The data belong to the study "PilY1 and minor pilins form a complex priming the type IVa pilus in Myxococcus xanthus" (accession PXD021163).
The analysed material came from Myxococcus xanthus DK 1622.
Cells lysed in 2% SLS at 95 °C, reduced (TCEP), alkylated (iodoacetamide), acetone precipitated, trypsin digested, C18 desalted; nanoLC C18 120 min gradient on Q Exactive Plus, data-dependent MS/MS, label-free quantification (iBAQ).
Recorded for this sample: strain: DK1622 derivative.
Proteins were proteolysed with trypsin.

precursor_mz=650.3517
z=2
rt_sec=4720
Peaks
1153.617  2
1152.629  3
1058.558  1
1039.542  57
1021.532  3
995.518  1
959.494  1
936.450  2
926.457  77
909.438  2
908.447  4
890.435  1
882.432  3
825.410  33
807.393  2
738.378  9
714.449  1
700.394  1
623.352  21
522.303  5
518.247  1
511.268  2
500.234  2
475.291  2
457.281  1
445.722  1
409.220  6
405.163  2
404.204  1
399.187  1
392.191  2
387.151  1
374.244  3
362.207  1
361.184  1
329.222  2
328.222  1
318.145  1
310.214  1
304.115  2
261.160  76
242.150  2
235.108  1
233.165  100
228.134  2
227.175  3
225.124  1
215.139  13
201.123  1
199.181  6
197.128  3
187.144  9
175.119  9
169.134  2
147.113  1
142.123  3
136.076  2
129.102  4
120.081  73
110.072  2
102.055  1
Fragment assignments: 175.119 is y1 +R, 409.220 is y3 +FS, 522.303 is y4 +I, 623.352 is y5 +T, 738.378 is y6 +D, 825.410 is y7 +S, 926.457 is y8 +T, 1039.542 is y9 +I, 1152.629 is y10 +L, 261.160 is b2 +FL, 374.244 is b3 +I, 475.291 is b4 +T, 392.191 is y3-NH3, 361.184 is y6-NH3++, 807.393 is y7-H2O, 404.204 is y7-H2O++, 908.447 is y8-H2O, 909.438 is y8-NH3, 1021.532 is y9-H2O, 511.268 is y9-H2O++, 457.281 is b4-H2O, 233.165 is a2, 187.144 is int. IT-CO, 197.128 is int. IT-H2O, 199.181 is int. LI-CO, 215.139 is int. IT, 227.175 is int. LI, 235.108 is int. FS, 304.115 is int. TSD, 310.214 is int. LIT-H2O, 328.222 is int. LIT, 362.207 is int. TIF, 405.163 is int. TSDT, 120.081 is Imm-F
Sequence: FLITSDTIFSR (99%)
Error: +1.4 ppm; Explained intensity: 93%; Source protein: Serine/threonine protein kinase (MXAN_5696, Q1D0I9); Residues: 290-300; Order taken from the database: F9-S10